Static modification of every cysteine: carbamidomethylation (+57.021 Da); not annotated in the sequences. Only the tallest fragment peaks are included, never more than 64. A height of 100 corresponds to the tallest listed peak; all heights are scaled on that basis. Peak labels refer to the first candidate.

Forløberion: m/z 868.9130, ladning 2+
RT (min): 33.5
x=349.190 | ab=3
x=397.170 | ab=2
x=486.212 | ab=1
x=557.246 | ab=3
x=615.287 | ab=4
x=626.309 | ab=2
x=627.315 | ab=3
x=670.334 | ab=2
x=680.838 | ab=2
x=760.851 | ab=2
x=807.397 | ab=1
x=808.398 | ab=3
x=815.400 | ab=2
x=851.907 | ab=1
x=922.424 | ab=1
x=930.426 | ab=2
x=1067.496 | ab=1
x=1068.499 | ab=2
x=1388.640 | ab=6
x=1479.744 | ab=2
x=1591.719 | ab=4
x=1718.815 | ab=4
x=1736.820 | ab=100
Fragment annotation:
y3: 349.190
y5: 615.287
y7: 815.400
y8: 930.426
y9: 1067.496
y11++: 626.309
y13: 1479.744
b5: 486.212
b6: 557.246
b7: 670.334
b8: 807.397
b9: 922.424
b13: 1388.640
p: 1736.820
Peptide: AADLDAIHDTVHEMAK
Chance of being right: 0.99
Alternative assignments: n/a
Precursor mass error: -4.9 ppm; Matched intensity: 84%; Bonds covered: 8 of 15; Order taken from the database: A1-D3, L4-D5, T10-V11, H12-E13, M14-K16

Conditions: Protein digestion was performed with trypsin.